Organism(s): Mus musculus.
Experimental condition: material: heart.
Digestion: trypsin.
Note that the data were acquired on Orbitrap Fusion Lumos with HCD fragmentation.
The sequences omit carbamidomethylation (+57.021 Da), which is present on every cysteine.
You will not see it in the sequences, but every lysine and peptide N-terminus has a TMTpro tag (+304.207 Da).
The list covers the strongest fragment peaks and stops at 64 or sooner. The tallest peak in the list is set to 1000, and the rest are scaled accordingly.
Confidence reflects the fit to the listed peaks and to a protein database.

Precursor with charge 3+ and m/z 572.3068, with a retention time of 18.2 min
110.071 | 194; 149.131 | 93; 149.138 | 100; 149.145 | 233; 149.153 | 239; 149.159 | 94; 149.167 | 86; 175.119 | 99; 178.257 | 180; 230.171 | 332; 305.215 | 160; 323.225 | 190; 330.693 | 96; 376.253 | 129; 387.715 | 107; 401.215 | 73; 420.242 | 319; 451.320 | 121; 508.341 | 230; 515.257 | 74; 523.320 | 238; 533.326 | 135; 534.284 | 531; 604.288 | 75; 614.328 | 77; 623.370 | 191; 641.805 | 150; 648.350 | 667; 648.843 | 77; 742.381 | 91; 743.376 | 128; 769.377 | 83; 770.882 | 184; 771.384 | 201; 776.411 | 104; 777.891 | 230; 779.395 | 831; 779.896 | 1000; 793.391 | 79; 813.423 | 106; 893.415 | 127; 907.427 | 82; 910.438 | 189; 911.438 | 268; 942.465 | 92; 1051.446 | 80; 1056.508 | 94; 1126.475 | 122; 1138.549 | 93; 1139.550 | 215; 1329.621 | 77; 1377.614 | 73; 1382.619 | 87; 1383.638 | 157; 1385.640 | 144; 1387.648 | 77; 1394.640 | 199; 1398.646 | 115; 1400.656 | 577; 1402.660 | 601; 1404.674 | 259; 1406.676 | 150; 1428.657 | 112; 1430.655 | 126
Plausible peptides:
1. DLDQCRDGK (99%)
Mods: only the fixed ones
Chemical formula: C58[13C]14H121N17[15N]4O24S
Monoisotopic mass: 1713.8965 Da
Mass error: +1.2 ppm
Share of listed intensity explained: 20%
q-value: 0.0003
Protein: Protein S100-A10 (S100a10, P08207)
Organism: Mus musculus
Precursor neutral mass: 1713.899 Da
Matched peaks:
cleaved tag 305.215
b1 420.242
y1 451.320
y2 508.341
b2 533.326
y6++ 534.284
b7++ 604.288
y3 623.370
b3 648.350
b4 776.411
Probable second peptide in the scan: AFHNEAQVNPER [z=3] - y1 175.119, y3 401.215, y4 515.257, b2 523.320, y5 614.328, y6 742.381, y7 813.423, y8 942.465, y9 1056.508